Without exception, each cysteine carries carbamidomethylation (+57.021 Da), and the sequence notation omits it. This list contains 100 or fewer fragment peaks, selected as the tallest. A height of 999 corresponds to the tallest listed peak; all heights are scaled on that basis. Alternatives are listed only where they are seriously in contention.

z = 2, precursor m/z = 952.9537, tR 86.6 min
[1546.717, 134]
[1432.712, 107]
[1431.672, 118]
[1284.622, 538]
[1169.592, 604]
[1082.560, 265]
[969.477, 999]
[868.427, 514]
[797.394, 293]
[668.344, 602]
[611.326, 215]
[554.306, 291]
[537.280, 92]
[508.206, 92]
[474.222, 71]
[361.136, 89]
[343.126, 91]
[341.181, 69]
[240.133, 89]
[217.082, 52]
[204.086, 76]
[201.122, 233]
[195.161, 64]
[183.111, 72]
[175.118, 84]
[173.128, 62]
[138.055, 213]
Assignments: 175.118 [y1]; 554.306 [y5]; 611.326 [y6]; 668.344 [y7]; 797.394 [y8]; 868.427 [y9]; 969.477 [y10]; 1082.560 [y11]; 1169.592 [y12]; 1284.622 [y13]; 1431.672 [y14]; 1546.717 [y15]; 201.122 [b2]; 474.222 [b5]; 537.280 [y5-NH3]; 183.111 [b2-H2O]; 240.133 [b3-H2O]; 341.181 [b4-H2O]; 173.128 [a2]; 217.082 [internal-TD]; 361.136 [internal-SGTD]
Top hit: LSGTDFDSLTAEGGPGPQR - very high, 99%
Mods: none
Chemical formula: C80H125N23O31
Monoisotopic mass: 1903.8912 Da
Mass error: +0.9 ppm
Cleavages seen: 13 of 18
Source protein: RRM domain-containing protein (LOC100527187, C6T3K0)
Residues: 75-93
Residues the ladder does not order: L1-S2, G3-T4, P15-Q18

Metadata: Species sampled: Glycine max. Experimental condition: material: leaf; setting: growth chamber, vermiculite; time: 28 days after planting. The peptides come from proteins digested with trypsin. MS instrument: Q Exactive HF.